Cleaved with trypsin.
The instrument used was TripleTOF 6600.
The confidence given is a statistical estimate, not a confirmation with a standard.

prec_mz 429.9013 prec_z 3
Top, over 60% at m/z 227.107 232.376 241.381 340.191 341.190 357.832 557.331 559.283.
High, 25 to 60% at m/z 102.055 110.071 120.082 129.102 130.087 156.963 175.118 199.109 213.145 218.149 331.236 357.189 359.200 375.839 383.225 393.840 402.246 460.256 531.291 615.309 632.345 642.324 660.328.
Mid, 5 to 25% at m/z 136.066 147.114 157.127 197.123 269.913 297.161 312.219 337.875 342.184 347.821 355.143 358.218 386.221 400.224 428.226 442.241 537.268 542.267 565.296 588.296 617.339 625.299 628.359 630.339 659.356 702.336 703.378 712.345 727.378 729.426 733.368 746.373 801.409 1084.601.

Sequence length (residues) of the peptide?
12 residues.

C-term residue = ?
Lysine (K).

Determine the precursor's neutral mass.
It is 1286.682 Da, since (m/z − 1.00728) × 3 gives that value.

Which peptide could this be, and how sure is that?
RTTAETAPELAK (firm)

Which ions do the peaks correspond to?
147.114 = y1+ | 218.149 = y2+ | 331.236 = y3+ | 557.331 = y5+ | 628.359 = y6+ | 729.426 = y7+ | 359.200 = b3+ | 559.283 = b5+ | 660.328 = b6+ | 129.102 = y1-H2O+ | 130.087 = y1-NH3+ | 341.190 = b3-H2O+ | 542.267 = b5-NH3+ | 642.324 = b6-H2O+ | 357.189 = b7-H2O++ | 531.291 = a5+ | 102.055 = imm E

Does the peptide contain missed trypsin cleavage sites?
The count is 1, after R1.

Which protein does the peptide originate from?
Peptide chain release factor 3 (prfC, Q8NRW2), residues 496 to 507.

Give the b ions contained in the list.
b3, b5 and b6.